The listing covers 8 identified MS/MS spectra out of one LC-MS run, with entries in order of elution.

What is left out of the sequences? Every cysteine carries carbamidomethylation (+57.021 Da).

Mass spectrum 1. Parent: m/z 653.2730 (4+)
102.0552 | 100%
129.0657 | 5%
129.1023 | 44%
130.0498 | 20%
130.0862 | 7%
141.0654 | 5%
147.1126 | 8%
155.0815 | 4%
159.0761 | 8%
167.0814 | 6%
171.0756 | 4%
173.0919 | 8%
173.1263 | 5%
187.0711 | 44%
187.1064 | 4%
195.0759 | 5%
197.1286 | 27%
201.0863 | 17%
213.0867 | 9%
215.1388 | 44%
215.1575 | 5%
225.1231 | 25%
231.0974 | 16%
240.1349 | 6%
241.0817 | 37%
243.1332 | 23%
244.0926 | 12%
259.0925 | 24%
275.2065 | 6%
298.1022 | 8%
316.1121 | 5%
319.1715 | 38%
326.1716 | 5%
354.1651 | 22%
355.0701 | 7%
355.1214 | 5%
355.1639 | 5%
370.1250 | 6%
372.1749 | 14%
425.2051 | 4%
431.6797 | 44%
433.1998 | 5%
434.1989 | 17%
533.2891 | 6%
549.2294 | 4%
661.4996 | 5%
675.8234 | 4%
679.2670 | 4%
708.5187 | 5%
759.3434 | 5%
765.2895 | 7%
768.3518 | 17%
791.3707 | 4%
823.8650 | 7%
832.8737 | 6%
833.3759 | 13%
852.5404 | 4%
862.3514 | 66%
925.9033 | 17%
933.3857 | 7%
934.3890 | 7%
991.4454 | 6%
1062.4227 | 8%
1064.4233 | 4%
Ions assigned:
147.1126 → y1
275.2065 → y2
533.2891 → y4
791.3707 → y6
991.4454 → y8
768.3518 → y13^2+
832.8737 → y14^2+
925.9033 → y16^2+
259.0925 → b2
129.1023 → y1-18
130.0862 → y1-17
759.3434 → y13-18^2+
823.8650 → y14-18^2+
241.0817 → b2-18
370.1250 → b3-18
102.0552 → a1
231.0974 → a2
244.0926 → internal EGG
298.1022 → internal EEG-18
316.1121 → internal EEG
Sequences that fit: {"EEEEGGEGEEGEETKEAEEEEKK": "90%"}
Formula: C103H160N26O53
Mass error: +0.2 ppm
Matched intensity: 37%
Neutral mass: 2609.063 Da

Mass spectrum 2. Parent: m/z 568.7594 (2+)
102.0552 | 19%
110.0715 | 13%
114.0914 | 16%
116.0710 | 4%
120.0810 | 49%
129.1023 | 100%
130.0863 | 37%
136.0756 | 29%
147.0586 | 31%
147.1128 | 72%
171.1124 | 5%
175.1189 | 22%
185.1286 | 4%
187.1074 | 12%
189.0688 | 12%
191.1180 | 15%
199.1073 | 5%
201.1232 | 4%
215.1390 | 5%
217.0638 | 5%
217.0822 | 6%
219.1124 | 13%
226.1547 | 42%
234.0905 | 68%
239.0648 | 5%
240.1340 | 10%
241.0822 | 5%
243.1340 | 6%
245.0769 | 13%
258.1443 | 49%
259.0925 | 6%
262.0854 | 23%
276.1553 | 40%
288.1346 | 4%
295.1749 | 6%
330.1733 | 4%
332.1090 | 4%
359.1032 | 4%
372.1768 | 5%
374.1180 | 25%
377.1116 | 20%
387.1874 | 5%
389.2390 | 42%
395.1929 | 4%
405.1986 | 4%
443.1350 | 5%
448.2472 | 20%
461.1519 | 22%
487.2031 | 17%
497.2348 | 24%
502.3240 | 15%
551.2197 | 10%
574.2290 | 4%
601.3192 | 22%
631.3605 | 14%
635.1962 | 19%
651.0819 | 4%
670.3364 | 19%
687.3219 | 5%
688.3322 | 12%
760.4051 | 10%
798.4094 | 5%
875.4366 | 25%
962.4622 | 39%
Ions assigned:
147.1128 → y1
276.1553 → y2
389.2390 → y3
502.3240 → y4
631.3605 → y5
760.4051 → y6
875.4366 → y7
962.4622 → y8
262.0854 → b2
377.1116 → b3
635.1962 → b5
129.1023 → y1-18
130.0863 → y1-17
258.1443 → y2-18
359.1032 → b3-18
147.0586 → a1
234.0905 → a2
215.1390 → internal EI-28
217.0822 → internal DE-28
241.0822 → internal EE-18
243.1340 → internal EI
245.0769 → internal DE
259.0925 → internal EE
332.1090 → internal SDE
372.1768 → internal EEI
374.1180 → internal DEE
461.1519 → internal SDEE
487.2031 → internal DEEI
102.0552 → imm(E)
Sequences that fit: {"(carb)-MSDEEILEK": "99%"}
Formula: C46H77N11O20S
Mass error: -2.2 ppm
Matched intensity: 64%
Neutral mass: 1135.504 Da

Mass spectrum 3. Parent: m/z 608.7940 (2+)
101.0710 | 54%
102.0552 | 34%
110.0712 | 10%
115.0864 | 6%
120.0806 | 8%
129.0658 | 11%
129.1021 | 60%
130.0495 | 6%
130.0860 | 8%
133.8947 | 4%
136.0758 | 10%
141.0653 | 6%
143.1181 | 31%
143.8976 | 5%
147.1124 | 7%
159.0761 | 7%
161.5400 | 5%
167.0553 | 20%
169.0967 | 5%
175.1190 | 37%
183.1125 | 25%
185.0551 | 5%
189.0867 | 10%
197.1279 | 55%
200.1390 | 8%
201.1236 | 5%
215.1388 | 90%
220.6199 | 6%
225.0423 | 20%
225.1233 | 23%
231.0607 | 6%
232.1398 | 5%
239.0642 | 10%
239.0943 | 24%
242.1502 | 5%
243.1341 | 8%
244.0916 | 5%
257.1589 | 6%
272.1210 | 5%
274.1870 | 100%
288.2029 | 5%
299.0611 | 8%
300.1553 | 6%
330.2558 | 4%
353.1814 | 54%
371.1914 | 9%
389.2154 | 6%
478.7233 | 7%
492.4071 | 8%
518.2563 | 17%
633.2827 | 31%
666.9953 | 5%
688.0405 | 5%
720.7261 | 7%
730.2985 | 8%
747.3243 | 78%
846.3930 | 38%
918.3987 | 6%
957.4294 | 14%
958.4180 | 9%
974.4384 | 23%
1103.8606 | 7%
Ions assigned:
175.1190 → y1
274.1870 → y2
389.2154 → y3
518.2563 → y4
633.2827 → y5
747.3243 → y6
846.3930 → y7
243.1341 → b2
371.1914 → b3
257.1589 → y2-17
730.2985 → y6-17
957.4294 → y8-17
478.7233 → y8-18^2+
225.1233 → b2-18
353.1814 → b3-18
102.0552 → a1
215.1388 → a2
242.1502 → internal IQ
101.0710 → imm(Q)
Sequences that fit: {"Q(deam)IQVNDEDVR": "98%"}
Formula: C49H81N15O21
Mass error: +0.2 ppm
Matched intensity: 56%
Neutral mass: 1215.573 Da

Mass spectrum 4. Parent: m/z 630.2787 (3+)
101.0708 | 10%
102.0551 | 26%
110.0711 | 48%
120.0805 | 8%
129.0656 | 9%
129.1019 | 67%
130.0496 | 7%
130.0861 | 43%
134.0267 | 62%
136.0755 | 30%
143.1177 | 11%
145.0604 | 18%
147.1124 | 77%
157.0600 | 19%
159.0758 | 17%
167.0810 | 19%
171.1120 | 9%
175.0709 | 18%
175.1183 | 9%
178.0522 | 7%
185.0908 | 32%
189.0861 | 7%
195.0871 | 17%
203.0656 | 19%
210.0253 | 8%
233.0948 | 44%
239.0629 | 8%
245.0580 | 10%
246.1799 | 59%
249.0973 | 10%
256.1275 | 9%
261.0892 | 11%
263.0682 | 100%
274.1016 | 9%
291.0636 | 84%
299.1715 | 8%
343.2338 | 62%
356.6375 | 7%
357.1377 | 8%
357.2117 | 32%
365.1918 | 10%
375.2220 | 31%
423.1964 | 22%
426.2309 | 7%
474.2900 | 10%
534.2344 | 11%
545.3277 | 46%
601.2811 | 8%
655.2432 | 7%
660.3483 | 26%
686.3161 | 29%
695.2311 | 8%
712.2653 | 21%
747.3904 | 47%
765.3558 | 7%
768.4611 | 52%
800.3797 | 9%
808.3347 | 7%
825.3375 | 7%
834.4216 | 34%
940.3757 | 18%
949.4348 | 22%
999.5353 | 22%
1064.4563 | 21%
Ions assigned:
147.1124 → y1
246.1799 → y2
375.2220 → y3
474.2900 → y4
545.3277 → y5
660.3483 → y6
747.3904 → y7
834.4216 → y8
949.4348 → y9
1064.4563 → y10
686.3161 → y13^2+
800.3797 → y15^2+
655.2432 → b5
712.2653 → b6
356.6375 → b6^2+
825.3375 → b7
940.3757 → b8
129.1019 → y1-18
130.0861 → y1-17
357.2117 → y3-18
365.1918 → y7-18^2+
695.2311 → b6-17
808.3347 → b7-17
274.1016 → internal SDA
423.1964 → internal VQ(deam)HG
102.0551 → imm(E)
110.0711 → imm(H)
Sequences that fit: {"CEVQ(deam)HGIDDSSDAVEVK": "99%"}
Formula: C76H121N21O33S
Mass error: -0.7 ppm
Matched intensity: 48%
Neutral mass: 1887.814 Da

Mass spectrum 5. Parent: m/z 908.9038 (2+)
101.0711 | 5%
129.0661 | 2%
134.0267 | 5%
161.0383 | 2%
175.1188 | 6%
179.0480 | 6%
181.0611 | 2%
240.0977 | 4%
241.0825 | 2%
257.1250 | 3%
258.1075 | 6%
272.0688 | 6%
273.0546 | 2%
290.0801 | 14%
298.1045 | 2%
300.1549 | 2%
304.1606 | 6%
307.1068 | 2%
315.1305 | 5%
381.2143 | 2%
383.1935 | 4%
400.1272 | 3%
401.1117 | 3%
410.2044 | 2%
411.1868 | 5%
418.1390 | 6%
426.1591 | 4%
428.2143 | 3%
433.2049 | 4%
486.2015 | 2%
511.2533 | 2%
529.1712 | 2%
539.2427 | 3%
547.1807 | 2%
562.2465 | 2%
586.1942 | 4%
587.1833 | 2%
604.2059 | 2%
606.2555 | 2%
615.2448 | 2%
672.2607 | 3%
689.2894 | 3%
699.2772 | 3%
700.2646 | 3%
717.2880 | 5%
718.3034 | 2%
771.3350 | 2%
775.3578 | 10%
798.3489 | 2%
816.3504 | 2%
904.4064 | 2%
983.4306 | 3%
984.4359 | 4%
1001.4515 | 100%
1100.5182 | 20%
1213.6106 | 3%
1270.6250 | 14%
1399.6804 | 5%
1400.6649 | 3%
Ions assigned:
175.1188 → y1
304.1606 → y2
433.2049 → y3
562.2465 → y4
775.3578 → y7
904.4064 → y8
1001.4515 → y9
1100.5182 → y10
1213.6106 → y11
1270.6250 → y12
1399.6804 → y13
290.0801 → b2
418.1390 → b3
547.1807 → b4
604.2059 → b5
717.2880 → b6
816.3504 → b7
984.4359 → y9-17
272.0688 → b2-18
273.0546 → b2-17
400.1272 → b3-18
401.1117 → b3-17
529.1712 → b4-18
586.1942 → b5-18
587.1833 → b5-17
699.2772 → b6-18
700.2646 → b6-17
798.3489 → b7-18
689.2894 → a6
258.1075 → internal Q(deam)Q
300.1549 → internal EGL
315.1305 → internal QEG
383.1935 → internal VPEG
428.2143 → internal QEGL
101.0711 → imm(Q)
Sequences that fit: {"CQ(deam)QEGLVPEGGVEEER": "98%"}
Formula: C73H117N21O31S
Mass error: -0.8 ppm
Matched intensity: 80%
Neutral mass: 1815.793 Da

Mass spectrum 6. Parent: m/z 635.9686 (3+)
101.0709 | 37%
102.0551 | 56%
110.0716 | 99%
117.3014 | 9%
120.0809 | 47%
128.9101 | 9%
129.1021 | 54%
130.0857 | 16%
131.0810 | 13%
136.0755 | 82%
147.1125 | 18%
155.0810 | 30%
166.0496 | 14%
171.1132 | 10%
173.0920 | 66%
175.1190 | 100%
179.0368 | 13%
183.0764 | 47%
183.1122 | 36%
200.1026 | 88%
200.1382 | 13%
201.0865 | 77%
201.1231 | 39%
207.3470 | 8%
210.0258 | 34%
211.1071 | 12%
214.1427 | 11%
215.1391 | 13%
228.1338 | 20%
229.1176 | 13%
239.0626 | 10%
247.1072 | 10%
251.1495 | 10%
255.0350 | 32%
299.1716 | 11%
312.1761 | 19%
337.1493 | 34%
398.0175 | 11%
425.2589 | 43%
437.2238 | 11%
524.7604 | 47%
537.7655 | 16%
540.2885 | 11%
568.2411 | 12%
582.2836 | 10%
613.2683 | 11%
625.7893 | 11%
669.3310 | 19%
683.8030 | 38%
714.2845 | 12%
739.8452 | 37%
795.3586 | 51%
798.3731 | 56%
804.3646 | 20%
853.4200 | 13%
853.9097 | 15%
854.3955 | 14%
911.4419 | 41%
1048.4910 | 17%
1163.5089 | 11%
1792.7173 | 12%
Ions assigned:
175.1190 → y1
312.1761 → y2
425.2589 → y3
540.2885 → y4
669.3310 → y5
798.3731 → y6
911.4419 → y7
524.7604 → y8^2+
582.2836 → y9^2+
625.7893 → y10^2+
739.8452 → y12^2+
804.3646 → y13^2+
853.9097 → y14^2+
200.1026 → b2
299.1716 → b3
683.8030 → b12^2+
795.3586 → y13-18^2+
183.0764 → b2-17
200.1382 → internal QV-28
201.1231 → internal VQ(deam)-28
228.1338 → internal QV
229.1176 → internal VQ(deam)
251.1495 → internal HL
101.0709 → imm(Q)
102.0551 → imm(E)
110.0716 → imm(H)
Sequences that fit: {"AQVQ(deam)LDSDHLEEDIHR": "99%"}
Formula: C79H124N24O31
Mass error: -1.3 ppm
Matched intensity: 54%
Neutral mass: 1904.884 Da

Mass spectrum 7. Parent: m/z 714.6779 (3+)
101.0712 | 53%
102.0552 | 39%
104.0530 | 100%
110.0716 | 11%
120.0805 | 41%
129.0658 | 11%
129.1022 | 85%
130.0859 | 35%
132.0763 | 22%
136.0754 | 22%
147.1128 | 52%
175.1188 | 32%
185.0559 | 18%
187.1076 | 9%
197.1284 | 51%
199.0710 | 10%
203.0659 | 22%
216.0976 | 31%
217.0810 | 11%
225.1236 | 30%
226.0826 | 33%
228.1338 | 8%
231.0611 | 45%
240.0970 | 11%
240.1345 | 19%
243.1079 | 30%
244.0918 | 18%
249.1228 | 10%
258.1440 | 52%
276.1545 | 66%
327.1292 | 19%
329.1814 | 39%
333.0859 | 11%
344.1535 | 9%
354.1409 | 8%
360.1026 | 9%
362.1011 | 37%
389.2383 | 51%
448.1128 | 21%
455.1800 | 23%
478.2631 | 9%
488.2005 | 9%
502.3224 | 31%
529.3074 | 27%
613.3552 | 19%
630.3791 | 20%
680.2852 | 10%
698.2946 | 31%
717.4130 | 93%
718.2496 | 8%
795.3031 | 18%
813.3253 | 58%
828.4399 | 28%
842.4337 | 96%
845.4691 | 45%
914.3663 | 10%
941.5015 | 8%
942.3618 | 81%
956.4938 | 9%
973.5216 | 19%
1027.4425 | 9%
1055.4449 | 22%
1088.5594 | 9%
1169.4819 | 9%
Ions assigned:
147.1128 → y1
276.1545 → y2
389.2383 → y3
502.3224 → y4
630.3791 → y5
717.4130 → y6
845.4691 → y7
973.5216 → y8
225.1236 → b2
455.1800 → b4
698.2946 → b6
813.3253 → b7
942.3618 → b8
1055.4449 → b9
1169.4819 → b10
129.1022 → y1-18
130.0859 → y1-17
258.1440 → y2-18
613.3552 → y5-17
828.4399 → y7-17
956.4938 → y8-17
478.2631 → y8-18^2+
680.2852 → b6-18
795.3031 → b7-18
197.1284 → a2
914.3663 → a8
203.0659 → internal DD-28
216.0976 → internal QS
228.1338 → internal IN
231.0611 → internal DD
243.1079 → internal NQ
329.1814 → internal SQL
344.1535 → internal QQS
360.1026 → internal DDE
488.2005 → internal KDDE
101.0712 → imm(Q)
102.0552 → imm(E)
Sequences that fit: {"(pyro)-QLDDKDDEINQQSQLIEK": "99%"}
Formula: C89H144N24O37
Mass error: -0.3 ppm
Matched intensity: 66%
Neutral mass: 2141.012 Da

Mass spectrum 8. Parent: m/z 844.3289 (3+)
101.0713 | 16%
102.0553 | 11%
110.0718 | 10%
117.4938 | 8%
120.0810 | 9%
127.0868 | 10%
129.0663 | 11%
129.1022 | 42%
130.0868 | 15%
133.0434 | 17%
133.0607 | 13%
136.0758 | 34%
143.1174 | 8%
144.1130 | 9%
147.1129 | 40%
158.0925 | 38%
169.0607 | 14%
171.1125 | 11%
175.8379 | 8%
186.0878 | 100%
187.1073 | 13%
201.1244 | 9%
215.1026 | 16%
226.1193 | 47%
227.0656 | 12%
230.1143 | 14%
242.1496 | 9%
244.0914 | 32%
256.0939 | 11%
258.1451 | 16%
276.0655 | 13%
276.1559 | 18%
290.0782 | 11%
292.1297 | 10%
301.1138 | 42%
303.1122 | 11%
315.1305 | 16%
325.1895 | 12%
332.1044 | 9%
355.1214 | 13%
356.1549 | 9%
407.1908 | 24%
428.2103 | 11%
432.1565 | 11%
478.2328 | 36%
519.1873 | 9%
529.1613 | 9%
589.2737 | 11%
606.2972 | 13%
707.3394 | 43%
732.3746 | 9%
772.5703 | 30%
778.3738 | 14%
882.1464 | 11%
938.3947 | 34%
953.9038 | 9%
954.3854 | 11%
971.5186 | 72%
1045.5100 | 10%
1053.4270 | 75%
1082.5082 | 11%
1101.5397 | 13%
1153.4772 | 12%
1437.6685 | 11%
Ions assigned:
147.1129 → y1
276.1559 → y2
407.1908 → y3
478.2328 → y4
606.2972 → y5
707.3394 → y6
778.3738 → y7
938.3947 → y8
1053.4270 → y9
129.1022 → y1-18
130.0868 → y1-17
258.1451 → y2-18
589.2737 → y5-17
315.1305 → internal QDA
101.0713 → imm(Q)
102.0553 → imm(E)
133.0434 → imm(C(cam))
Sequences that fit: {"(carb)-NADMSEDMQQDAVDCATQAMEK": "90%"}
Formula: C96H155N29O43S4
Mass error: -2.7 ppm
Matched intensity: 35%
Neutral mass: 2529.965 Da

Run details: Source organism: Homo sapiens. Brain homogenized in SDS buffer, ultracentrifuged; pellet solubilized in formic acid; reduced, alkylated, trypsin digested; ERLIC (amine column) fractionation into ~26 fractions; nano C18 LC on Q Exactive, data-dependent HCD top10. The proteins had been digested by trypsin. The experiment used HCD for fragmentation.